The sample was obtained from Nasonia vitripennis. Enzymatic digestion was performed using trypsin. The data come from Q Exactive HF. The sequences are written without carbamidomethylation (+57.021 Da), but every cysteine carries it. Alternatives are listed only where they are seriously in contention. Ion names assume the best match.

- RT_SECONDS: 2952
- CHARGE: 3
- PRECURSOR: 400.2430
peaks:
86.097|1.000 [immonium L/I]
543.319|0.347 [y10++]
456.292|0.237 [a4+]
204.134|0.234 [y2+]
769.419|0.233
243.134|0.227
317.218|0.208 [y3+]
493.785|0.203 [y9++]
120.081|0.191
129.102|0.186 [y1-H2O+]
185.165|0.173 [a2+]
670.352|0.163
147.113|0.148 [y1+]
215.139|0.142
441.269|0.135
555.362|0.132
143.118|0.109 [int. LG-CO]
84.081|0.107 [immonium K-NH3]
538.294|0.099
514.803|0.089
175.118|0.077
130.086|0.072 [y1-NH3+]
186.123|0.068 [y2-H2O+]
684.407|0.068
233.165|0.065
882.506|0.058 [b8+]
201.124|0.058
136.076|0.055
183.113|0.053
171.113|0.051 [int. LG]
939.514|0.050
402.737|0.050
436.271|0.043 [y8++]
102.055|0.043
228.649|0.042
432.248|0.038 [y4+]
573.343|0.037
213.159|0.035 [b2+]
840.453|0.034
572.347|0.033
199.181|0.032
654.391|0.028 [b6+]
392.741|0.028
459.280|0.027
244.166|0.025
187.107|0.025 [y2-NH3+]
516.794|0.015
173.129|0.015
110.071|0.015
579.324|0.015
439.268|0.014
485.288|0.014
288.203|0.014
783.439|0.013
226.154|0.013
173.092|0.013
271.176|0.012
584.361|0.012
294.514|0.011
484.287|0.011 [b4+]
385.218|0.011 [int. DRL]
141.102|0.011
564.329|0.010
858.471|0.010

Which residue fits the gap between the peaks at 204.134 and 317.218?
Delta = 113.084; match: leucine or isoleucine (L/I) (residue mass 113.084).

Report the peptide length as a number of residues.
It contains 11 residues.

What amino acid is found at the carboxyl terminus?
It is lysine (K).

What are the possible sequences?
- IVDRLGIDIGK (confidence 99%)

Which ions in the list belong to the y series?
y1, y2, y3, y4, y8, y9 and y10.

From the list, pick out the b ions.
b2, b4, b6 and b8.

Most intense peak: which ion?
m/z 86.097 is identified as immonium L/I, representing the immonium ion of leucine or isoleucine.